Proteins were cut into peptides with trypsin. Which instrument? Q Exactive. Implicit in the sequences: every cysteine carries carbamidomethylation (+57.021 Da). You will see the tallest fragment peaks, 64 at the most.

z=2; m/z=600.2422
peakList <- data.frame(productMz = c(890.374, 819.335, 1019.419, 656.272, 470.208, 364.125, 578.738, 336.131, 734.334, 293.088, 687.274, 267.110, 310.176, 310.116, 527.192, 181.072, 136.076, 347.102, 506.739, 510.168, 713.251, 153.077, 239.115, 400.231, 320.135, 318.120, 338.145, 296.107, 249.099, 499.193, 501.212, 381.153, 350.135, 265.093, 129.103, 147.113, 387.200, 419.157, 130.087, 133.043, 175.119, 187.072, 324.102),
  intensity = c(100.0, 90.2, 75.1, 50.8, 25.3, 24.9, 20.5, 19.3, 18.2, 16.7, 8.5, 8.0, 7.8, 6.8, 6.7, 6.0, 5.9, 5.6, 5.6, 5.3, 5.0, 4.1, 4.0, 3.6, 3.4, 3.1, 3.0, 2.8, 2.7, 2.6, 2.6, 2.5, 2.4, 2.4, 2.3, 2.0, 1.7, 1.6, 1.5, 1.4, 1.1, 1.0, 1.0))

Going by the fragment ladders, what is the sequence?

The precursor at m/z 600.2422, charge 2+, has a neutral mass of 1198.470 Da.

y series (read from the C-terminus; start 19.018, water plus a proton):
y1 147.113: +128.095 = K
y2 310.176: +163.063 = Y
y3 470.208: +160.032 = C(+57.02)
y? 656.272: +186.064 = a gap that may be W, or A + D, or E + G (this step gives no order)
y? 819.335: +163.063 = Y
y? 890.374: +71.039 = A
y? 1019.419: +129.045 = E
The last y ion falls 180.06 short of MH+, which corresponds to H with the terminal +43.01

b-ion series, N-terminus onward, starting at 1.007 (a proton):
b1 181.072: +180.065 = H with the terminal +43.01
b2 310.116: +129.044 = E
b3 381.153: +71.037 = A

Combined: (carb)-HEAY[gap 186.064]CYK. These steps give only the mass of each gap.

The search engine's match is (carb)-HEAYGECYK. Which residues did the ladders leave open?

Gap 186.064 -> GE (186.064)
Peptide mass: 1198.471 Da (calculated).

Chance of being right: 0.85
Identified fragments: 129.103 y1-18, 130.087 y1-17, 133.043 Imm-C(cam), 136.076 Imm-Y, 147.113 y1, 153.077 a1, 181.072 b1, 187.072 internal-GE, 296.107 internal-CY-28, 310.116 b2, 310.176 y2, 324.102 internal-CY, 347.102 internal-GEC, 350.135 internal-YGE, 381.153 b3, 470.208 y3, 510.168 internal-YGEC, 527.192 b8^2+, 656.272 y5, 819.335 y6, 890.374 y7, 1019.419 y8